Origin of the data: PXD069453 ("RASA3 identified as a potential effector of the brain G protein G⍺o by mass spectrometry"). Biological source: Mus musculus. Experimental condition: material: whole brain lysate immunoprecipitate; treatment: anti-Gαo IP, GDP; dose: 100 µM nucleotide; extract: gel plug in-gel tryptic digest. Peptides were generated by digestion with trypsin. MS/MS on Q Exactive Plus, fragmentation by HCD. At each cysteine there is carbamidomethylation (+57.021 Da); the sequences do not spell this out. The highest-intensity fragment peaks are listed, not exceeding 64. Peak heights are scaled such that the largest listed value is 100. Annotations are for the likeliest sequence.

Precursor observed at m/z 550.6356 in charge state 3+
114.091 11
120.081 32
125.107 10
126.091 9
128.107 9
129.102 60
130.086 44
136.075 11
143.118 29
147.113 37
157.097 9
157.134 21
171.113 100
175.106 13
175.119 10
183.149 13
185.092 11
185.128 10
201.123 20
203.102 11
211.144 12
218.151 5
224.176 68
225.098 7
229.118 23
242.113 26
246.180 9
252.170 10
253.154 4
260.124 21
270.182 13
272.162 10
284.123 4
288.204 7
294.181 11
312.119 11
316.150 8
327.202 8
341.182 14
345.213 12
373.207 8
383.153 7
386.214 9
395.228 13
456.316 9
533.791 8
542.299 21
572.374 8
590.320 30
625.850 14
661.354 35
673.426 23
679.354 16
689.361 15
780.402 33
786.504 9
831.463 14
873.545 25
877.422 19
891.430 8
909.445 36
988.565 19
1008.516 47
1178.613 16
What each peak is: 129.102: y1-H2O, 1008.516: y8, 130.086: y1-NH3, 147.113: y1, 909.445: y7, 780.402: y6, 120.081: immonium F, 242.113: internal-TTG-H2O, 542.299: y4, 260.124: internal-TTG, 679.354: y5, 1178.613: y10, 270.182: b2, 395.228: y3, 294.181: y2, 114.091: a1, 252.170: b2-H2O, 272.162: internal-TGI, 373.207: internal-TTGI, 891.430: y7-H2O, 253.154: b2-NH3
Candidate: (+42.01)-VKTTGIVETHFTFK - moderate, 75%; alternatively VK(+42.01)TTGIVETHFTFK - very low, 10%
The site of the modification is ambiguous.
Observed mass: 1648.885 Da